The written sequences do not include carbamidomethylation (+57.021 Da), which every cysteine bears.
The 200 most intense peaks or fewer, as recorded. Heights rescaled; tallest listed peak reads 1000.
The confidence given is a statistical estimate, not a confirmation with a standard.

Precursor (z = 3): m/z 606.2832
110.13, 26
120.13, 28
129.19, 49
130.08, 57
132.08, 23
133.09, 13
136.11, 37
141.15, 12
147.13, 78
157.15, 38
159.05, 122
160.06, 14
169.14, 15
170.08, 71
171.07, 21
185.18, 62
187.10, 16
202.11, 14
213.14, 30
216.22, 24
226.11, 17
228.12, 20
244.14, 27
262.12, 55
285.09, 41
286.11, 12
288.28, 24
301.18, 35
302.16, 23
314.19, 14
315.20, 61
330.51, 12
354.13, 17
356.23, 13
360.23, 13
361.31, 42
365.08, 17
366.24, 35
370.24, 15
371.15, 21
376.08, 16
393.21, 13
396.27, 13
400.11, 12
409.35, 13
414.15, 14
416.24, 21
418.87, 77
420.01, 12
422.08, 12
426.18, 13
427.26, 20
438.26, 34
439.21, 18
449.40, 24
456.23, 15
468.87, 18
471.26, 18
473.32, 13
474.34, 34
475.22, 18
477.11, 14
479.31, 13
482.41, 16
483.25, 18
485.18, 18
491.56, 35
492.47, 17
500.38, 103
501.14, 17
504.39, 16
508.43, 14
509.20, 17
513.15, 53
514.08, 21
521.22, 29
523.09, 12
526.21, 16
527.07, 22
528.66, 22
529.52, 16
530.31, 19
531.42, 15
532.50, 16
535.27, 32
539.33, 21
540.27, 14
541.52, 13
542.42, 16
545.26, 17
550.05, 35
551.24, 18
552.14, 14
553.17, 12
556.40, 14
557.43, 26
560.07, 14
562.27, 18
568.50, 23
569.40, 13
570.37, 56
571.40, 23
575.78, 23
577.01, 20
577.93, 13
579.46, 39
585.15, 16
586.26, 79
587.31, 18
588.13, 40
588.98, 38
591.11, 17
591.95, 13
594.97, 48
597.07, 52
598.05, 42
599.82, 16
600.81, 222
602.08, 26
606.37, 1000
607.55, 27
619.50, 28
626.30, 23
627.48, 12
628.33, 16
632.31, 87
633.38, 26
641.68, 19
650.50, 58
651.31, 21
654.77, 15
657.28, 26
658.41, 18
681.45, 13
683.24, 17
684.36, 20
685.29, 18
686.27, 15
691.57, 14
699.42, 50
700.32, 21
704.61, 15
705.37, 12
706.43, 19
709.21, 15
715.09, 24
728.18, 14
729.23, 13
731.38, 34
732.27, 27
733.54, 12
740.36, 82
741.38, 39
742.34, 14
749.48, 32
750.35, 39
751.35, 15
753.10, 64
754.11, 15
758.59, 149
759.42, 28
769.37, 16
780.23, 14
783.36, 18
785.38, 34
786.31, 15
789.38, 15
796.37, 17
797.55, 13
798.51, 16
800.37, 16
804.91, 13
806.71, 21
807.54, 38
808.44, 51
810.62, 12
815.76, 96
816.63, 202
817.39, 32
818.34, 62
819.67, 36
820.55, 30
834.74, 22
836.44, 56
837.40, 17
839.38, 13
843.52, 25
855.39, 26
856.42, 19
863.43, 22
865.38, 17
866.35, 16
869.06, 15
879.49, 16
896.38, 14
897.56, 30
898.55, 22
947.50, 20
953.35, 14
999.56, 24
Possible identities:
  WDSETHNESVSALVDK 99%
PTMs: none; Molecular formula: C77H117N21O30; Calculated mass: 1815.8275 Da; Error: +0.1 ppm; Bond coverage: 12 of 15; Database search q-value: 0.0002; Taxon: Mus musculus; Order not fixed by the main ion series: T5-N7, A12-L13
Fragment annotation: 758.59 = y14^2, 159.05 = W immonium, 500.38 = b8^2, 815.76 = y15^2, 632.31 = y6, 147.13 = y1, 818.34 = y8, 650.50 = y12^2, 262.12 = y2, 361.31 = y3, 731.38 = y7, 633.38 = y6 13C, 110.13 = H immonium, 715.09 = y13^2, 371.15 = b3-H2O, 947.50 = y9, 545.26 = y5

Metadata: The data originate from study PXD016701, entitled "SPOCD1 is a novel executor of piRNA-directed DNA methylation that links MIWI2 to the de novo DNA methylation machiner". organism=Mus musculus. Conditions of this sample: material: foetal testis; time: embryonic day 16.5; genotype: wild type; treatment: benzonase; extract: anti-HA immunoprecipitation. The digest was prepared with trypsin. Mass spectrometer Orbitrap Fusion Lumos, fragmentation HCD. Expect fragment mass errors of up to 0.5 m/z.